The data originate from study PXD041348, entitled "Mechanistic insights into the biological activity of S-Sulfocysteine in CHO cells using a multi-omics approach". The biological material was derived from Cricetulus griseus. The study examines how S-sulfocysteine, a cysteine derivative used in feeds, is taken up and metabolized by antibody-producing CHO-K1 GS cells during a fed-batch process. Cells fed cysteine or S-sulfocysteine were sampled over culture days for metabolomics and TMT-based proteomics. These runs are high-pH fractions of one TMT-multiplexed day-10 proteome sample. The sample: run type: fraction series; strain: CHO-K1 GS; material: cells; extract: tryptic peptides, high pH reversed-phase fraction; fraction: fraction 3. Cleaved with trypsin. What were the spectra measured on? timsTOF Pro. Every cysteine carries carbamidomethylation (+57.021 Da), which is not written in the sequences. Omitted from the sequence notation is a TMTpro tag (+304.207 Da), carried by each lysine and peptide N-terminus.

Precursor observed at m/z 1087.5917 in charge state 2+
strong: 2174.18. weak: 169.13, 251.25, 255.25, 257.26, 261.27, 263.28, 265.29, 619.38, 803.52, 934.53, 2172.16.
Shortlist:
* SQVLAMPEEITAAVPASR - low
Ions assigned: 619.38 -> b(3), 934.53 -> b(6), 2174.18 -> precursor